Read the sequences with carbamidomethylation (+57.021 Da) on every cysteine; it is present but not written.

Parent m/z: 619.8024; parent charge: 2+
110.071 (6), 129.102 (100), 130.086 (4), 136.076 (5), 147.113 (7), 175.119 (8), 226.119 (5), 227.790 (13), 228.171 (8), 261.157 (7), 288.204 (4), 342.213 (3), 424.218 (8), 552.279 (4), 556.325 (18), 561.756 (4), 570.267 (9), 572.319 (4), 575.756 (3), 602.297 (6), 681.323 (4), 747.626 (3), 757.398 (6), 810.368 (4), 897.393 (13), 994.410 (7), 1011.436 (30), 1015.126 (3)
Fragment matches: 147.113 -> y1; 261.157 -> y2; 424.218 -> y3; 552.279 -> y4; 681.323 -> y5; 810.368 -> y6; 897.393 -> y7; 1011.436 -> y8; 570.267 -> y9^2+; 228.171 -> b2; 342.213 -> b3; 129.102 -> y1-H2O; 130.086 -> y1-NH3; 994.410 -> y8-NH3; 561.756 -> y9-NH3^2+; 136.076 -> Y immonium
Best candidate: VKNSEEQYNK (secure, 99%)
Modifications: none | Formula: C52H83N15O20 | Mass error: -2.9 ppm | Matched intensity: 73% | Backbone bonds with an ion: 9 of 9 | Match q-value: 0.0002 | Observed mass: 1237.590 Da | Order not fixed by the main ion series: none

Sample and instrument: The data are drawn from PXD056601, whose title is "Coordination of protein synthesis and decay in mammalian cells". Organism(s): Mus musculus. Digested with trypsin. Acquisition details: instrument Orbitrap Exploris 480, fragmentation HCD.